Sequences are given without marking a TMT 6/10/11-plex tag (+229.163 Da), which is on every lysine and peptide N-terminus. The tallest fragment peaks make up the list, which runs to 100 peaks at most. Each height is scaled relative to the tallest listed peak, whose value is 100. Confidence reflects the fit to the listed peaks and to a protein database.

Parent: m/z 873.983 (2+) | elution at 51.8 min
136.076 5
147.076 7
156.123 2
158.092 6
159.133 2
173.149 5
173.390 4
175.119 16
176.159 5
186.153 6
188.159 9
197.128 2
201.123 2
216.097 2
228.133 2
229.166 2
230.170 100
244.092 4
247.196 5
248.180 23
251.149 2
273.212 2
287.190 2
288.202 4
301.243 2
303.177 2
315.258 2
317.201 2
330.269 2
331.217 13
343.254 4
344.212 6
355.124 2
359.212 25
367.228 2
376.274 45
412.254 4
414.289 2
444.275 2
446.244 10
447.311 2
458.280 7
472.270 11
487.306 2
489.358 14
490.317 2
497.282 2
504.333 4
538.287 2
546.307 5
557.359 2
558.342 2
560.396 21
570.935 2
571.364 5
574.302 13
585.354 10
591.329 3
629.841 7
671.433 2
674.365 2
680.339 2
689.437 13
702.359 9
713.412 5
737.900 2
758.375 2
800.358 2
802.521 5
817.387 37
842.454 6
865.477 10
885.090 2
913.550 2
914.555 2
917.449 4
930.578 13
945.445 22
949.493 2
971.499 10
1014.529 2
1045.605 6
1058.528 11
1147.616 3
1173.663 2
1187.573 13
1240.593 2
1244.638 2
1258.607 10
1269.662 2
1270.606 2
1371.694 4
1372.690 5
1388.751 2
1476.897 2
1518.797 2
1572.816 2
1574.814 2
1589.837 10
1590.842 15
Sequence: ESQQDQLEALK (confident, 99%)
Modified residues: only the fixed ones; Chemical formula: C69[13C]8H129N17[15N]2O26; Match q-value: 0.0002; Organism: Drosophila melanogaster; Order taken from the database: none
Assignments: int(SQ) 216.097 | intact tag 230.170 | int(QD) 244.092 | a1 331.217 | b1 359.212 | y1 376.274 | b2 446.244 | y2 489.358 | a3 546.307 | y3 560.396 | b3 574.302 | y4-18 671.433 | a4 674.365 | y4 689.437 | b4 702.359 | b5-17 800.358 | y5 802.521 | b5 817.387 | precursor-17^2 865.477 | y6-17 913.550 | y6-17 iso1 914.555 | a6 917.449 | y6 930.578 | b6 945.445 | y7 1045.605 | b7 1058.528 | y8 1173.663 | b8 1187.573 | b9-18 1240.593 | b9 1258.607 | b10 1371.694 | b10 iso1 1372.690 | y10 1388.751

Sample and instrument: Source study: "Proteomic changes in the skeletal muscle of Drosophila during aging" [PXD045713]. The biological material was derived from Drosophila melanogaster. Experimental condition: run type: fraction series; strain: w1118; material: thorax (skeletal muscle), male; mixed conditions: age 1 week and 8 weeks; fraction: 1. Digestion enzyme: trypsin. Instrument: Orbitrap Fusion (fragmentation by HCD).